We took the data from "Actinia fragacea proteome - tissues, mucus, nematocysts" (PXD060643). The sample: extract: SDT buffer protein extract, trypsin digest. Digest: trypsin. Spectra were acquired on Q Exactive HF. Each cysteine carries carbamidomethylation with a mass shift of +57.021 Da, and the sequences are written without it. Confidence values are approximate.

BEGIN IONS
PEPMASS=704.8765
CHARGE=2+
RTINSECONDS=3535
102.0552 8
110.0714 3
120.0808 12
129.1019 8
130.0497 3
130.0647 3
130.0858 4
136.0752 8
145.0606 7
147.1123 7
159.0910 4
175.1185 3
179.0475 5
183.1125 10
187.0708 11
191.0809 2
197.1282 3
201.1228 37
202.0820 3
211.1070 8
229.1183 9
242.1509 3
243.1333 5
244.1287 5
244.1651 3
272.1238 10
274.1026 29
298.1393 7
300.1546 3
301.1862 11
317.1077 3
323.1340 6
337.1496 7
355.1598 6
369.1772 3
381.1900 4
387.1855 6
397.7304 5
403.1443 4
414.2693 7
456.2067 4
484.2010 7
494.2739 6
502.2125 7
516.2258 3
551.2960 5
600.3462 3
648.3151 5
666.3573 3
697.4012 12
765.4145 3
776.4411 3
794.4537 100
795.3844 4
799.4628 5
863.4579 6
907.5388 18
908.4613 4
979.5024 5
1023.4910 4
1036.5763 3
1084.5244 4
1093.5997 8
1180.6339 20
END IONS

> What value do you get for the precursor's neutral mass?
The value is 1407.738 Da, the product of (m/z − 1.00728) and 2.

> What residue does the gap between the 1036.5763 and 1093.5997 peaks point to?
The step is 57.0234; glycine (G) has residue mass 57.0215 and matches it.

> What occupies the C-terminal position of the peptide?
It is lysine (K).

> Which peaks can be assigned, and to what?
102.0552 -> a1, 129.1019 -> y1-H2O, 130.0858 -> y1-NH3, 145.0606 -> SG internal, 147.1123 -> y1, 159.0910 -> imm. W, 187.0708 -> GE internal, 201.1228 -> a2, 211.1070 -> b2-H2O, 229.1183 -> b2, 243.1333 -> EL internal, 244.1287 -> VSG internal, 244.1651 -> y2, 274.1026 -> SGE internal, 298.1393 -> b3-H2O, 300.1546 -> GEL internal, 301.1862 -> y3, 355.1598 -> b4-H2O, 381.1900 -> PPW internal, 387.1855 -> SGEL internal, 397.7304 -> y7++, 414.2693 -> y4, 484.2010 -> b5-H2O, 494.2739 -> LPPW internal, 502.2125 -> b5, 551.2960 -> PPWLG internal, 600.3462 -> y5, 697.4012 -> y6, 794.4537 -> y7, 907.5388 -> y8, 1036.5763 -> y9, 1093.5997 -> y10, 1180.6339 -> y11

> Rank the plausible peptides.
  EVSGELPPWLGPK | 99%

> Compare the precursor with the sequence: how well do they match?
The error is -1.0 ppm, given a calculated m/z of 704.8772.

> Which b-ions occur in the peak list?
b2 and b5.

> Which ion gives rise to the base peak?
That peak, m/z 794.4537, is y7: the last 7 residues (PPWLGPK), charge 1+.

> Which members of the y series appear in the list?
y1, y2, y3, y4, y5, y6, y7, y8, y9, y10 and y11.